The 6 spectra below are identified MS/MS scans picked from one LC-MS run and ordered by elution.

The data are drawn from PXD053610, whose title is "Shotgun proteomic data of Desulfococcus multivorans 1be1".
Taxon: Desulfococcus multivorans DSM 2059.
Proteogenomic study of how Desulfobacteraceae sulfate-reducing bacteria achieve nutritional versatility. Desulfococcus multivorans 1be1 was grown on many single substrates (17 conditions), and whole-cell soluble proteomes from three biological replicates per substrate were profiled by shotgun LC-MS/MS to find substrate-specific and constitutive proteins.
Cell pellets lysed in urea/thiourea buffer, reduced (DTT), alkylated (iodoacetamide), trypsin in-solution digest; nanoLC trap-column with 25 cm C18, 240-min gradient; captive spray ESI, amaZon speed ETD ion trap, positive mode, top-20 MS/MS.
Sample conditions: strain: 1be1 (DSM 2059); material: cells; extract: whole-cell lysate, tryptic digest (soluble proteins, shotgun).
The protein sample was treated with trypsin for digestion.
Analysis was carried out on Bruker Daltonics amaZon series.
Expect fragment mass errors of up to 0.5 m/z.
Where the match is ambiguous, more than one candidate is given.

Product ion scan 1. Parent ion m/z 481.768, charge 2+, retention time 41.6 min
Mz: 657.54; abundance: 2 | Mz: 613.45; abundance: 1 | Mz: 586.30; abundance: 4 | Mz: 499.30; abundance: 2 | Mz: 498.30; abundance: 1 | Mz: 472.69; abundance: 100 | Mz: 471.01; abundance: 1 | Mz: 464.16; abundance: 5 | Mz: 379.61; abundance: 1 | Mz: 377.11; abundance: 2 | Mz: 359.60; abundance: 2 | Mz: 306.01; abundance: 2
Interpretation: GFTASPQVR [99%]
Annotation:
Mz: 657.54; abundance: 2; annotation: ? | Mz: 613.45; abundance: 1; annotation: ? | Mz: 586.30; abundance: 4; annotation: y5 | Mz: 499.30; abundance: 2; annotation: ? | Mz: 498.30; abundance: 1; annotation: ? | Mz: 472.69; abundance: 100; annotation: prec-H2O++ | Mz: 471.01; abundance: 1; annotation: ? | Mz: 464.16; abundance: 5; annotation: b5 | Mz: 379.61; abundance: 1; annotation: ? | Mz: 377.11; abundance: 2; annotation: b4 | Mz: 359.60; abundance: 2; annotation: ? | Mz: 306.01; abundance: 2; annotation: b3

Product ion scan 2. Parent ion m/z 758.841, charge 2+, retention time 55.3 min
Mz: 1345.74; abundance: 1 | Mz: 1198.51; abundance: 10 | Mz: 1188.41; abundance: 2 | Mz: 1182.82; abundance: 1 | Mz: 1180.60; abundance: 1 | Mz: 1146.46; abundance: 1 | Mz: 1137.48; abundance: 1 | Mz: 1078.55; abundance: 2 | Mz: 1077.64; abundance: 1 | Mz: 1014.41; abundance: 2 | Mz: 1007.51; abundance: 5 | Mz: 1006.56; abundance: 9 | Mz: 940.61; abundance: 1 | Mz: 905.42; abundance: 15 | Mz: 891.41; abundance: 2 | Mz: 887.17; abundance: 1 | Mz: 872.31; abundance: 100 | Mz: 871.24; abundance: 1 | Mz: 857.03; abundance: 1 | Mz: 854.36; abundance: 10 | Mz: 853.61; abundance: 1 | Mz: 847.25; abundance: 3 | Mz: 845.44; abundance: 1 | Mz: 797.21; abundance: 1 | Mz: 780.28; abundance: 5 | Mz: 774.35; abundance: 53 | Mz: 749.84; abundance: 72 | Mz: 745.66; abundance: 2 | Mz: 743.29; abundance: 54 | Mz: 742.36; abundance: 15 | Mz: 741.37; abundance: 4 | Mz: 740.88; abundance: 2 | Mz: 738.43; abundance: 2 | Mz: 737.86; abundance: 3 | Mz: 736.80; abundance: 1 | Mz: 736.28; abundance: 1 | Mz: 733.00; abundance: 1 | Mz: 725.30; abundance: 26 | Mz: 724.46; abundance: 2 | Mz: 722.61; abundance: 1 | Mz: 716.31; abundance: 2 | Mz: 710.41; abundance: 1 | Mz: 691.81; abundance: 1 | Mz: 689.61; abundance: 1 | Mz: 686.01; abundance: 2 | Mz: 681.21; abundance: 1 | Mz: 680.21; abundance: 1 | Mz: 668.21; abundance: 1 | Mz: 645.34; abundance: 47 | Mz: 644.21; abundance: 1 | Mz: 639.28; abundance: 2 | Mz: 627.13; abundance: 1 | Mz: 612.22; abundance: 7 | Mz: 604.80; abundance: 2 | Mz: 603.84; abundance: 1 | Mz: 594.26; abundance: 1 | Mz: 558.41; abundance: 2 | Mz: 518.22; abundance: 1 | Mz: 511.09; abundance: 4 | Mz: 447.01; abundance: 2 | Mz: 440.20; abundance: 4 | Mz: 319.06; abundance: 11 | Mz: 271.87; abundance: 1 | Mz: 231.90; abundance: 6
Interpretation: (-17.03)-QQAEATMEPTQSGR [99%]
Annotation:
Mz: 1345.74; abundance: 1; annotation: ? | Mz: 1198.51; abundance: 10; annotation: b11 | Mz: 1188.41; abundance: 2; annotation: y11-H2O | Mz: 1182.82; abundance: 1; annotation: ? | Mz: 1180.60; abundance: 1; annotation: ? | Mz: 1146.46; abundance: 1; annotation: ? | Mz: 1137.48; abundance: 1; annotation: ? | Mz: 1078.55; abundance: 2; annotation: ? | Mz: 1077.64; abundance: 1; annotation: ? | Mz: 1014.41; abundance: 2; annotation: ? | Mz: 1007.51; abundance: 5; annotation: y9 isotope | Mz: 1006.56; abundance: 9; annotation: y9 | Mz: 940.61; abundance: 1; annotation: ? | Mz: 905.42; abundance: 15; annotation: y8 | Mz: 891.41; abundance: 2; annotation: ? | Mz: 887.17; abundance: 1; annotation: ? | Mz: 872.31; abundance: 100; annotation: b8 | Mz: 871.24; abundance: 1; annotation: ? | Mz: 857.03; abundance: 1; annotation: ? | Mz: 854.36; abundance: 10; annotation: b8-H2O | Mz: 853.61; abundance: 1; annotation: ? | Mz: 847.25; abundance: 3; annotation: ? | Mz: 845.44; abundance: 1; annotation: ? | Mz: 797.21; abundance: 1; annotation: ? | Mz: 780.28; abundance: 5; annotation: ? | Mz: 774.35; abundance: 53; annotation: y7 | Mz: 749.84; abundance: 72; annotation: prec-H2O++ | Mz: 745.66; abundance: 2; annotation: ? | Mz: 743.29; abundance: 54; annotation: b7 | Mz: 742.36; abundance: 15; annotation: ? | Mz: 741.37; abundance: 4; annotation: ? | Mz: 740.88; abundance: 2; annotation: ? | Mz: 738.43; abundance: 2; annotation: ? | Mz: 737.86; abundance: 3; annotation: ? | Mz: 736.80; abundance: 1; annotation: ? | Mz: 736.28; abundance: 1; annotation: ? | Mz: 733.00; abundance: 1; annotation: ? | Mz: 725.30; abundance: 26; annotation: b7-H2O | Mz: 724.46; abundance: 2; annotation: ? | Mz: 722.61; abundance: 1; annotation: ? | Mz: 716.31; abundance: 2; annotation: ? | Mz: 710.41; abundance: 1; annotation: ? | Mz: 691.81; abundance: 1; annotation: ? | Mz: 689.61; abundance: 1; annotation: ? | Mz: 686.01; abundance: 2; annotation: ? | Mz: 681.21; abundance: 1; annotation: ? | Mz: 680.21; abundance: 1; annotation: ? | Mz: 668.21; abundance: 1; annotation: ? | Mz: 645.34; abundance: 47; annotation: y6 | Mz: 644.21; abundance: 1; annotation: ? | Mz: 639.28; abundance: 2; annotation: ? | Mz: 627.13; abundance: 1; annotation: ? | Mz: 612.22; abundance: 7; annotation: b6 | Mz: 604.80; abundance: 2; annotation: ? | Mz: 603.84; abundance: 1; annotation: ? | Mz: 594.26; abundance: 1; annotation: ? | Mz: 558.41; abundance: 2; annotation: ? | Mz: 518.22; abundance: 1; annotation: ? | Mz: 511.09; abundance: 4; annotation: b5 | Mz: 447.01; abundance: 2; annotation: ? | Mz: 440.20; abundance: 4; annotation: b4 | Mz: 319.06; abundance: 11; annotation: y3 | Mz: 271.87; abundance: 1; annotation: ? | Mz: 231.90; abundance: 6; annotation: ?

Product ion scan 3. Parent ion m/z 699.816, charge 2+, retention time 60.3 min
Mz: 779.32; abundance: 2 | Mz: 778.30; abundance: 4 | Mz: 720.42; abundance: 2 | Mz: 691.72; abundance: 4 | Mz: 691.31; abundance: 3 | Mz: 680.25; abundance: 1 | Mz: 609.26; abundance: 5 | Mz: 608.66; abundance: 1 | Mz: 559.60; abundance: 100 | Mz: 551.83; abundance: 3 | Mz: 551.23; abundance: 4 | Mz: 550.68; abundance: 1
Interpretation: (-17.03)-QAVPGGQVC(+57.02)DDNR [90%]
Annotation:
Mz: 779.32; abundance: 2; annotation: y6 isotope | Mz: 778.30; abundance: 4; annotation: y6 | Mz: 720.42; abundance: 2; annotation: b8 | Mz: 691.72; abundance: 4; annotation: ? | Mz: 691.31; abundance: 3; annotation: ? | Mz: 680.25; abundance: 1; annotation: ? | Mz: 609.26; abundance: 5; annotation: ? | Mz: 608.66; abundance: 1; annotation: ? | Mz: 559.60; abundance: 100; annotation: y10++ | Mz: 551.83; abundance: 3; annotation: ? | Mz: 551.23; abundance: 4; annotation: ? | Mz: 550.68; abundance: 1; annotation: ?

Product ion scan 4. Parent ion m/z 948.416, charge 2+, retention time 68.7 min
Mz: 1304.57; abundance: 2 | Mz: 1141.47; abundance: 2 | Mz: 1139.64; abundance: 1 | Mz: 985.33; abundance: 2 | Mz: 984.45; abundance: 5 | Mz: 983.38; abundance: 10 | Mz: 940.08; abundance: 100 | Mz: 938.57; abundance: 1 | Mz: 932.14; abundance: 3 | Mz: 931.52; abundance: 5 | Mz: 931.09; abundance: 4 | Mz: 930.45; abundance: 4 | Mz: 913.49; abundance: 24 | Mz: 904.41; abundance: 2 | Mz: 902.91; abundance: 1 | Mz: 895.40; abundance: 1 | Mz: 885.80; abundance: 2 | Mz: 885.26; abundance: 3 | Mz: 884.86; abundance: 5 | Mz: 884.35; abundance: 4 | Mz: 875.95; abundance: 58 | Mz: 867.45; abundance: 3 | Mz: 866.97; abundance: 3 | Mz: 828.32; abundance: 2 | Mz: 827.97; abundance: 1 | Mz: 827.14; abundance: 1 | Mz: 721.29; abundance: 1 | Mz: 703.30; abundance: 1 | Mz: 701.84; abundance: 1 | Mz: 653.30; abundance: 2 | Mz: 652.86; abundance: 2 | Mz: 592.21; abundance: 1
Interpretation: EIFSDEFDRPHTC(+57.02)DK [90%]
Annotation:
Mz: 1304.57; abundance: 2; annotation: ? | Mz: 1141.47; abundance: 2; annotation: ? | Mz: 1139.64; abundance: 1; annotation: ? | Mz: 985.33; abundance: 2; annotation: ? | Mz: 984.45; abundance: 5; annotation: b8 isotope | Mz: 983.38; abundance: 10; annotation: b8 | Mz: 940.08; abundance: 100; annotation: ? | Mz: 938.57; abundance: 1; annotation: ? | Mz: 932.14; abundance: 3; annotation: ? | Mz: 931.52; abundance: 5; annotation: ? | Mz: 931.09; abundance: 4; annotation: ? | Mz: 930.45; abundance: 4; annotation: ? | Mz: 913.49; abundance: 24; annotation: y7 | Mz: 904.41; abundance: 2; annotation: ? | Mz: 902.91; abundance: 1; annotation: ? | Mz: 895.40; abundance: 1; annotation: ? | Mz: 885.80; abundance: 2; annotation: ? | Mz: 885.26; abundance: 3; annotation: ? | Mz: 884.86; abundance: 5; annotation: ? | Mz: 884.35; abundance: 4; annotation: ? | Mz: 875.95; abundance: 58; annotation: ? | Mz: 867.45; abundance: 3; annotation: ? | Mz: 866.97; abundance: 3; annotation: ? | Mz: 828.32; abundance: 2; annotation: ? | Mz: 827.97; abundance: 1; annotation: ? | Mz: 827.14; abundance: 1; annotation: ? | Mz: 721.29; abundance: 1; annotation: ? | Mz: 703.30; abundance: 1; annotation: ? | Mz: 701.84; abundance: 1; annotation: ? | Mz: 653.30; abundance: 2; annotation: ? | Mz: 652.86; abundance: 2; annotation: y10++ | Mz: 592.21; abundance: 1; annotation: ?

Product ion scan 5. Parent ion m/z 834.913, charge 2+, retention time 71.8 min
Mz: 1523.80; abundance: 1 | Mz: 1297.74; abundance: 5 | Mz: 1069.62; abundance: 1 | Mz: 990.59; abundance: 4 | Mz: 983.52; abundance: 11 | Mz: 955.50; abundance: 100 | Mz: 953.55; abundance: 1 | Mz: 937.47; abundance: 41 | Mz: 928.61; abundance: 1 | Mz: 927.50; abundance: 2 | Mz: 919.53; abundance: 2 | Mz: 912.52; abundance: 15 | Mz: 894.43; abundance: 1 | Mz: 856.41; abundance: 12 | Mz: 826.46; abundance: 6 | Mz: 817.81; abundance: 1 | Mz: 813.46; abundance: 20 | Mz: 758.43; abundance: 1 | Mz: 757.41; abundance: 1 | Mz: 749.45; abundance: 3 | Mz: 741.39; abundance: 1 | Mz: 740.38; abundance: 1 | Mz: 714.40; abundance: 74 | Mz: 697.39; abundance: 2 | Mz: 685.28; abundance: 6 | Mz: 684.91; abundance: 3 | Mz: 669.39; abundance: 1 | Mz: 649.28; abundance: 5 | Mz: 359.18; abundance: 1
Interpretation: TAEAPSEAVVPGGDLQK [90%]
Annotation:
Mz: 1523.80; abundance: 1; annotation: ? | Mz: 1297.74; abundance: 5; annotation: ? | Mz: 1069.62; abundance: 1; annotation: ? | Mz: 990.59; abundance: 4; annotation: ? | Mz: 983.52; abundance: 11; annotation: y10 | Mz: 955.50; abundance: 100; annotation: b10 | Mz: 953.55; abundance: 1; annotation: ? | Mz: 937.47; abundance: 41; annotation: b10-H2O | Mz: 928.61; abundance: 1; annotation: ? | Mz: 927.50; abundance: 2; annotation: ? | Mz: 919.53; abundance: 2; annotation: ? | Mz: 912.52; abundance: 15; annotation: y9 | Mz: 894.43; abundance: 1; annotation: ? | Mz: 856.41; abundance: 12; annotation: b9 | Mz: 826.46; abundance: 6; annotation: ? | Mz: 817.81; abundance: 1; annotation: ? | Mz: 813.46; abundance: 20; annotation: y8 | Mz: 758.43; abundance: 1; annotation: ? | Mz: 757.41; abundance: 1; annotation: b8 | Mz: 749.45; abundance: 3; annotation: ? | Mz: 741.39; abundance: 1; annotation: ? | Mz: 740.38; abundance: 1; annotation: ? | Mz: 714.40; abundance: 74; annotation: y7 | Mz: 697.39; abundance: 2; annotation: y7-NH3 | Mz: 685.28; abundance: 6; annotation: ? | Mz: 684.91; abundance: 3; annotation: ? | Mz: 669.39; abundance: 1; annotation: ? | Mz: 649.28; abundance: 5; annotation: y13++ | Mz: 359.18; abundance: 1; annotation: ?

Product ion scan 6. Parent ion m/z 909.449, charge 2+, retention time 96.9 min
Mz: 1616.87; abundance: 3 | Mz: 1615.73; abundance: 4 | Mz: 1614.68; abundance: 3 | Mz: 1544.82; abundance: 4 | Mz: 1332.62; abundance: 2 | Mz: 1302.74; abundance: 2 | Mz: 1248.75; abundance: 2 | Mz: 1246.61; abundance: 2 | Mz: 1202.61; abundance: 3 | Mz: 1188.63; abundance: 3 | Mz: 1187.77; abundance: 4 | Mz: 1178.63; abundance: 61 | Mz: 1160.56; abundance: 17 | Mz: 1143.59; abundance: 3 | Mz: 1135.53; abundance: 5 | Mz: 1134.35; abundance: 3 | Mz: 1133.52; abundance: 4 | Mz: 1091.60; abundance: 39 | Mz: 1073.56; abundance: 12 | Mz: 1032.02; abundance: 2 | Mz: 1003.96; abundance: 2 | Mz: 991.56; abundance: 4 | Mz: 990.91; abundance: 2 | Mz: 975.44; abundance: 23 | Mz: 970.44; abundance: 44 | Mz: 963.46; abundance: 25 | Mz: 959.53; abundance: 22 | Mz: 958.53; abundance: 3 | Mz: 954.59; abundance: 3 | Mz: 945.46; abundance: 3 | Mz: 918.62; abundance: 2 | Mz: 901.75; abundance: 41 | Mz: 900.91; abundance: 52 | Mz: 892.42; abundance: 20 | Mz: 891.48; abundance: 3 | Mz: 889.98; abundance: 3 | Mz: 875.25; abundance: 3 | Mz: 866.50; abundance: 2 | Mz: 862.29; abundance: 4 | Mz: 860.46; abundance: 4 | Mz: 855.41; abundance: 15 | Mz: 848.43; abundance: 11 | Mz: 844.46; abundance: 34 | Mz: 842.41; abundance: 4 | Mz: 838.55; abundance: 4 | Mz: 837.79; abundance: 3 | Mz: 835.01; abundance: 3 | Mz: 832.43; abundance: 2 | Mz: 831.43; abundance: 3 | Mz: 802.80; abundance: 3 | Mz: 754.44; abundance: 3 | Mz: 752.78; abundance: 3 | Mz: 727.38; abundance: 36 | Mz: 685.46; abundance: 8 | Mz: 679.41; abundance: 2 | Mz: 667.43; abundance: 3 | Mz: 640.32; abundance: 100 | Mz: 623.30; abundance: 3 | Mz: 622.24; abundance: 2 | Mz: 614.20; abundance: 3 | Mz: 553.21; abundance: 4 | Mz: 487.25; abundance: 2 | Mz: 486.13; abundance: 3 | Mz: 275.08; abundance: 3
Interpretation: ITVEEIYDQSPGPNAGK [99%]
Annotation:
Mz: 1616.87; abundance: 3; annotation: ? | Mz: 1615.73; abundance: 4; annotation: ? | Mz: 1614.68; abundance: 3; annotation: b15 | Mz: 1544.82; abundance: 4; annotation: ? | Mz: 1332.62; abundance: 2; annotation: b12 | Mz: 1302.74; abundance: 2; annotation: ? | Mz: 1248.75; abundance: 2; annotation: ? | Mz: 1246.61; abundance: 2; annotation: y12 | Mz: 1202.61; abundance: 3; annotation: ? | Mz: 1188.63; abundance: 3; annotation: ? | Mz: 1187.77; abundance: 4; annotation: ? | Mz: 1178.63; abundance: 61; annotation: b10 | Mz: 1160.56; abundance: 17; annotation: b10-H2O | Mz: 1143.59; abundance: 3; annotation: ? | Mz: 1135.53; abundance: 5; annotation: ? | Mz: 1134.35; abundance: 3; annotation: y11 isotope | Mz: 1133.52; abundance: 4; annotation: y11 | Mz: 1091.60; abundance: 39; annotation: b9 | Mz: 1073.56; abundance: 12; annotation: b9-H2O | Mz: 1032.02; abundance: 2; annotation: ? | Mz: 1003.96; abundance: 2; annotation: ? | Mz: 991.56; abundance: 4; annotation: ? | Mz: 990.91; abundance: 2; annotation: ? | Mz: 975.44; abundance: 23; annotation: ? | Mz: 970.44; abundance: 44; annotation: y10 | Mz: 963.46; abundance: 25; annotation: b8 | Mz: 959.53; abundance: 22; annotation: ? | Mz: 958.53; abundance: 3; annotation: ? | Mz: 954.59; abundance: 3; annotation: ? | Mz: 945.46; abundance: 3; annotation: b8-H2O | Mz: 918.62; abundance: 2; annotation: ? | Mz: 901.75; abundance: 41; annotation: ? | Mz: 900.91; abundance: 52; annotation: prec-H2O++ | Mz: 892.42; abundance: 20; annotation: ? | Mz: 891.48; abundance: 3; annotation: ? | Mz: 889.98; abundance: 3; annotation: ? | Mz: 875.25; abundance: 3; annotation: ? | Mz: 866.50; abundance: 2; annotation: ? | Mz: 862.29; abundance: 4; annotation: ? | Mz: 860.46; abundance: 4; annotation: ? | Mz: 855.41; abundance: 15; annotation: y9 | Mz: 848.43; abundance: 11; annotation: b7 | Mz: 844.46; abundance: 34; annotation: ? | Mz: 842.41; abundance: 4; annotation: ? | Mz: 838.55; abundance: 4; annotation: ? | Mz: 837.79; abundance: 3; annotation: ? | Mz: 835.01; abundance: 3; annotation: ? | Mz: 832.43; abundance: 2; annotation: ? | Mz: 831.43; abundance: 3; annotation: b7-NH3 | Mz: 802.80; abundance: 3; annotation: ? | Mz: 754.44; abundance: 3; annotation: ? | Mz: 752.78; abundance: 3; annotation: y14++ | Mz: 727.38; abundance: 36; annotation: y8 | Mz: 685.46; abundance: 8; annotation: b6 | Mz: 679.41; abundance: 2; annotation: ? | Mz: 667.43; abundance: 3; annotation: b6-H2O | Mz: 640.32; abundance: 100; annotation: y7 | Mz: 623.30; abundance: 3; annotation: y7-NH3 | Mz: 622.24; abundance: 2; annotation: y7-H2O | Mz: 614.20; abundance: 3; annotation: ? | Mz: 553.21; abundance: 4; annotation: ? | Mz: 487.25; abundance: 2; annotation: ? | Mz: 486.13; abundance: 3; annotation: ? | Mz: 275.08; abundance: 3; annotation: y3